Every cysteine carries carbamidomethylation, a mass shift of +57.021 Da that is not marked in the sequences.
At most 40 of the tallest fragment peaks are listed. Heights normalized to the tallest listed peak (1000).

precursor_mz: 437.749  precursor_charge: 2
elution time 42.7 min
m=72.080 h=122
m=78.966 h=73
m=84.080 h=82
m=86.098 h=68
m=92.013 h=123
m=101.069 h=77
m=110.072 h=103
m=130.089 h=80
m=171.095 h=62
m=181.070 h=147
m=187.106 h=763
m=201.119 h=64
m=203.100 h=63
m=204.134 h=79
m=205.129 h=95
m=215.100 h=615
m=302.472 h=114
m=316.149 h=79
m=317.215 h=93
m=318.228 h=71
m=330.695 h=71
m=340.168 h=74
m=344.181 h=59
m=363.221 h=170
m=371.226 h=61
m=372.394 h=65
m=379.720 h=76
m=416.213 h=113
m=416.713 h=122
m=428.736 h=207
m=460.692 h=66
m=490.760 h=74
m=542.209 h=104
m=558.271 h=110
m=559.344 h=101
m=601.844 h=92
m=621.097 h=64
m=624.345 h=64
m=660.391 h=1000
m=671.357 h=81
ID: DVTELIGK - likely, 80%
Measured neutral mass: 873.483 Da
Ions assigned:
y2 +GK 204.134
y3 +I 317.215
y5 +EL 559.344
y6 +T 660.391
y6++ 330.695
b2 +DV 215.100
b3 +T 316.149
b5 +EL 558.271
b6 +I 671.357
y1-NH3 130.089
y7-H2O++ 371.226
a2 187.106
parent-H2O++ 428.736
int(TEL) 344.181
imm V 72.080
imm K-NH3 84.080
imm L/I 86.098

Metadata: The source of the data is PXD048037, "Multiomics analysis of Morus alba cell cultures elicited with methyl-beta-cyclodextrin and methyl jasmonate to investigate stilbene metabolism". organism=Morus alba. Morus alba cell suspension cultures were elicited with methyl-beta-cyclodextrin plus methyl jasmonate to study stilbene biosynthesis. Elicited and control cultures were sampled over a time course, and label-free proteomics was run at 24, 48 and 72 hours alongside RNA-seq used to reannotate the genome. Sample conditions: material: suspension culture cells; extract: total protein, phenol extraction, tryptic digest; time: 24 h. The peptides result from digestion with trypsin. Instrument and fragmentation method: 6550 iFunnel Q-TOF LC/MS, CID.